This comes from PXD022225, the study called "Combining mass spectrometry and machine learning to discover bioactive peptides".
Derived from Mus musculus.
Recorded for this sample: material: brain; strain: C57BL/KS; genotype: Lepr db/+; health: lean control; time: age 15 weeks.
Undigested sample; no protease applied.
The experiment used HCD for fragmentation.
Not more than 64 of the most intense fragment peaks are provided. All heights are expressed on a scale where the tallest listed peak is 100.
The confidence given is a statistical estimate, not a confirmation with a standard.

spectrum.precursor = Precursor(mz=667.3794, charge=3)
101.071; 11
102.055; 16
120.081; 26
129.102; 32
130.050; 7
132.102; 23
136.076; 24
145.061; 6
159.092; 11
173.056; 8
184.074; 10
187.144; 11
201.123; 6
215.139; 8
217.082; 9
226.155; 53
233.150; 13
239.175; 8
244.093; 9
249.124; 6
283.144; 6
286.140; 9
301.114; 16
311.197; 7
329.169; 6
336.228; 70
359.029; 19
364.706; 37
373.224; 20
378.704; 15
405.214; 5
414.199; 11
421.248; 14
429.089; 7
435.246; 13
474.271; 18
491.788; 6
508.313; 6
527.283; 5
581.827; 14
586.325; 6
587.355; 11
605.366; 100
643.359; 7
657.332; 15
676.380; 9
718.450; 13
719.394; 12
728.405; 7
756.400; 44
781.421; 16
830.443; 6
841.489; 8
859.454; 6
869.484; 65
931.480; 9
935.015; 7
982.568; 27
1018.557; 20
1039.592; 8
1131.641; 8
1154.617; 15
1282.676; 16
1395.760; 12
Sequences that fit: {"SGVERQVLLGDQIPKFTI": "99%"}
Modified residues: none
Calculated mass: 1999.1102 Da
Precursor mass error: +3.1 ppm
Bond coverage: 12 of 17
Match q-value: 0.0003
Protein's organism: Mus musculus
Peak annotations: 132.102: y1, 233.150: y2, 508.313: y4, 605.366: y5, 718.450: y6, 1018.557: y9, 1131.641: y10, 145.061: b2, 657.332: b6, 329.169: b6++, 756.400: b7, 378.704: b7++, 869.484: b8, 435.246: b8++, 982.568: b9, 491.788: b9++, 1039.592: b10, 1154.617: b11, 1282.676: b12, 1395.760: b13, 935.015: b17++, 215.139: y2-H2O, 587.355: y5-H2O, 728.405: a7, 841.489: a8, 173.056: internal GD, 226.155: internal PK, 244.093: internal DQ, 249.124: internal FT, 286.140: internal GVE, 301.114: internal GDQ, 373.224: internal PKF, 414.199: internal LGDQ, 474.271: internal PKFT, 101.071: Q immonium, 102.055: E immonium, 120.081: F immonium